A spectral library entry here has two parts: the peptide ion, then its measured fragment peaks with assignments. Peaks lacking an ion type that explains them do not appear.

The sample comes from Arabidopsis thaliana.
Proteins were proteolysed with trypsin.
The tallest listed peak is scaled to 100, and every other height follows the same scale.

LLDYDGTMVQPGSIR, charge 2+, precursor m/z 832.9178
155.081	2	internal PG
175.118	12	y1
199.180	36	a2
201.123	2	internal SI
227.175	20	b2
229.118	4	internal LD
251.102	16	internal DY-28
274.102	2	internal DGT
279.096	7	internal DY
288.201	2	y2
342.202	35	b3
394.121	7	internal DYD
405.142	2	internal DGTM
432.255	2	y4
507.205	4	internal LDYD
512.281	14	y5-17
529.307	100	y5
620.294	2	b5
639.351	5	y6-18
640.342	9	y6-17
657.367	48	y6
756.435	45	y7
760.352	2	b7-18
887.475	43	y8
988.521	22	y9
1027.532	8	y10-18
1045.542	85	y10
1142.565	3	y11-18
1160.569	75	y11
1323.633	35	y12
1420.639	7	y13-18
1438.657	69	y13
Match confidence: 99%

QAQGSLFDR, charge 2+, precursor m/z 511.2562
158.091	3	y1-17
172.107	4	a2
175.119	36	y1
182.092	25	b2-18
183.074	6	b2-17
258.142	4	internal GSL
273.120	5	y2-17
290.145	8	y2
311.135	20	b3-17
437.213	27	y3
502.250	75	prec-18^2+
550.296	11	y4
637.328	12	y5
694.348	100	y6
805.379	27	y7-17
822.412	49	y7
893.443	8	y8
Match confidence: 99%